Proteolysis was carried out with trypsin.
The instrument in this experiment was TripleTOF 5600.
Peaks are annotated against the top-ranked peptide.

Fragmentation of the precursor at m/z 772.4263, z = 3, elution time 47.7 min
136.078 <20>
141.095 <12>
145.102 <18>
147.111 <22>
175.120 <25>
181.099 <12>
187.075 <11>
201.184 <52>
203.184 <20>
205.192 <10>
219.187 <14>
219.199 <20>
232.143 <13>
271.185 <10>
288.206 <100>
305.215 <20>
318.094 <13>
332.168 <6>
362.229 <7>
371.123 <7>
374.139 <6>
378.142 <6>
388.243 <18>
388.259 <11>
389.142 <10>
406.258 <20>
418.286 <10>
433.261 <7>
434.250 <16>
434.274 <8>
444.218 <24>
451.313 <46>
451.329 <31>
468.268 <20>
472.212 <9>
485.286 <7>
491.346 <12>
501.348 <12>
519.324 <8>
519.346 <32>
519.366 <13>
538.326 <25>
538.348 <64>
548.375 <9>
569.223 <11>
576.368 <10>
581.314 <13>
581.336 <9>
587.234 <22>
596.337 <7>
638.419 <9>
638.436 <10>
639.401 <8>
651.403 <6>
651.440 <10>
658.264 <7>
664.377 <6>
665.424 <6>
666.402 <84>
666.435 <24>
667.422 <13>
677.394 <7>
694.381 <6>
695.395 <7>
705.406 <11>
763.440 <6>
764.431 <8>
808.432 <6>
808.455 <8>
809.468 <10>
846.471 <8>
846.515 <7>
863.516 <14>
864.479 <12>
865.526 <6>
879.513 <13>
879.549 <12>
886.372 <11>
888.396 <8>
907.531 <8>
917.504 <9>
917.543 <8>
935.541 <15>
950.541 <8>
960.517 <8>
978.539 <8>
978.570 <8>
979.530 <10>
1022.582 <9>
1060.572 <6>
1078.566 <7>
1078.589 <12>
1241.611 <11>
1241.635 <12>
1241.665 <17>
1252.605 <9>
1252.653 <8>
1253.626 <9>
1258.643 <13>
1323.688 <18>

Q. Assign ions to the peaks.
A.
451.313 y1 +K[+304.2054]
538.348 y2 +S
651.440 y3 +L
879.549 y5 +DL
406.258 b1 +[+304.2054]-T
519.346 b2 +L
666.402 b3 +F
935.541 b6 +PTA
1022.582 b7 +S
1252.653 b9 +DD
1323.688 b10 +A
581.336 y8-NH3^2
846.515 b5-H2O
917.543 b6-H2O
491.346 a2
638.419 a3
318.094 int SDD
587.234 int PTASDD
305.215 whole tag

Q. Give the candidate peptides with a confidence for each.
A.
  [+304.2054]-TLFPTASDDALDLLSK[+304.2054], probability 99%

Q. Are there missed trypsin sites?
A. No missed sites.

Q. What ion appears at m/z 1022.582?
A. Ion: b7. m/z: 1022.582. Corresponds to the first 7 residues (TLFPTAS), charge 1+.

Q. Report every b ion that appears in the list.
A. b1, b2, b3, b6, b7, b9 and b10.